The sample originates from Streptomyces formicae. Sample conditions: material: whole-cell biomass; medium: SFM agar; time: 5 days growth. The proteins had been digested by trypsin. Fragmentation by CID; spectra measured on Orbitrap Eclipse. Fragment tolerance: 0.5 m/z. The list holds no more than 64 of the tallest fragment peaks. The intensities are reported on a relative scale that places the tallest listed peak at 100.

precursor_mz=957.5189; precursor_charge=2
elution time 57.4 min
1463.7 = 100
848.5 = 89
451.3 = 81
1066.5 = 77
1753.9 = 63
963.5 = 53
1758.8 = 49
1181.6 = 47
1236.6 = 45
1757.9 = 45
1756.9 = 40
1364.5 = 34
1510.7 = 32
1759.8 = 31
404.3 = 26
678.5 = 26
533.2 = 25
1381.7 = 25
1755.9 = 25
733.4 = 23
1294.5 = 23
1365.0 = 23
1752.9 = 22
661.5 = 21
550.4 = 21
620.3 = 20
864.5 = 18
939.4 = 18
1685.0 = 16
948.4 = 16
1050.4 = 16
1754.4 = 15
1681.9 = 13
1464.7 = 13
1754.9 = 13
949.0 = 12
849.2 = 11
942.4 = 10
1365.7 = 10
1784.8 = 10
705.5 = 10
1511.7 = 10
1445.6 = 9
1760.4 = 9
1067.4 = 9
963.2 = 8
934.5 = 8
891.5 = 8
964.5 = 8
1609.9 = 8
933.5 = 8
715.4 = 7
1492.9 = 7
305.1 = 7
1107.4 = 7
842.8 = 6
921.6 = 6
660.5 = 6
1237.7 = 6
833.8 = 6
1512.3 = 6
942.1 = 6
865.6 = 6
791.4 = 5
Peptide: [TMTpro]-VESIDDSGEQVK[TMTpro]
Confidence: high
Lower-ranked matches: none found
Modified residues: a TMTpro tag on the N-terminus and a TMTpro tag on K12
Precursor error: -0.3 ppm
Share of listed intensity explained: 65%
Cleavages seen: 11 of 11
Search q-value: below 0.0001
Source protein: Dihydrolipoyl dehydrogenase (KY5_0322, A0A291Q0T0)
Protein's organism: Streptomyces formicae
Matched peaks: 451.3 [y1], 550.4 [y2], 678.5 [y3], 864.5 [y5], 1066.5 [y7], 1181.6 [y8], 1294.5 [y9], 1381.7 [y10], 1510.7 [y11], 404.3 [b1], 533.2 [b2], 620.3 [b3], 733.4 [b4], 848.5 [b5], 963.5 [b6], 1050.4 [b7], 1107.4 [b8], 1236.6 [b9], 1364.5 [b10], 1463.7 [b11], 660.5 [y3-H2O], 661.5 [y3-NH3], 933.5 [y6-H2O], 934.5 [y6-NH3], 1492.9 [y11-H2O], 715.4 [b4-H2O], 1445.6 [b11-H2O], 705.5 [a4], 948.4 [prec-H2O^2], 865.6 [y5+i], 964.5 [b6+i], 1067.4 [y7+i], 1237.7 [b9+i], 1464.7 [b11+i], 1511.7 [y11+i]